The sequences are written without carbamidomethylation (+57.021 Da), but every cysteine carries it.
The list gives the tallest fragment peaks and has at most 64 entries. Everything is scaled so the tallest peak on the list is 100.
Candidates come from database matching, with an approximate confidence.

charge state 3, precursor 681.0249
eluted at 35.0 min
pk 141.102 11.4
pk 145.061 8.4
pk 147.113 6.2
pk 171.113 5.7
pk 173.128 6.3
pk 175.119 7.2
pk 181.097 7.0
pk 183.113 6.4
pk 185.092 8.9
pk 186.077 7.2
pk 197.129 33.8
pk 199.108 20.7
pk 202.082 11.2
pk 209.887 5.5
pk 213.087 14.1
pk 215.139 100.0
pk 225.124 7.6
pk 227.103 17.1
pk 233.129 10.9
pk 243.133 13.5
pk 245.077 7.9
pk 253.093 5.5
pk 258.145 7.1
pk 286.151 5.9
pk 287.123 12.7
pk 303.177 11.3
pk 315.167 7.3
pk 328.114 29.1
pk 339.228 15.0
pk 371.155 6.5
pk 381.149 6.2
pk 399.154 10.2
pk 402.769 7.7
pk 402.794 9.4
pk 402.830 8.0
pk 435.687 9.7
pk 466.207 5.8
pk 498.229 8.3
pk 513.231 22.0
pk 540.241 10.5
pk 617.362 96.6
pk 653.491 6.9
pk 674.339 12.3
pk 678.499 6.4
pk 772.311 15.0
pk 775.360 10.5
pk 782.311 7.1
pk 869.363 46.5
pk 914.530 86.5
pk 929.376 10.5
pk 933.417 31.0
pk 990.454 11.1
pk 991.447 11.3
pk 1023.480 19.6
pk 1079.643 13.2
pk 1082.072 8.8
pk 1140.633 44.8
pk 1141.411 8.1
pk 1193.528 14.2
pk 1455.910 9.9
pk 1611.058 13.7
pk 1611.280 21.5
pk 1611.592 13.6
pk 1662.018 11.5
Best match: SGGGSAVLSNAPEPTVPSASKK
Match confidence: 90%
Close rivals: nothing close
Formula: C86H145N25O32; Theoretical neutral mass: 2040.0487 Da; Error: +2.0 ppm; Explained intensity: 26%; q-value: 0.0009; From protein: PSP domain-containing protein (A0A5K4FAS4); Residues: 652-673; Measured neutral mass: 2040.053 Da
Peak labels: 145.061 = b2, 147.113 = y1, 202.082 = b3, 258.145 = int(SAV), 315.167 = int(LSN), 498.229 = b7-18, 617.362 = y6, 914.530 = y9, 1140.633 = y11

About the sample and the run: Sample species: Schistosoma mansoni. Conditions of this sample: material: esophageal fragment; time: adult, 45 days after mouse infection. Protein cleavage by trypsin.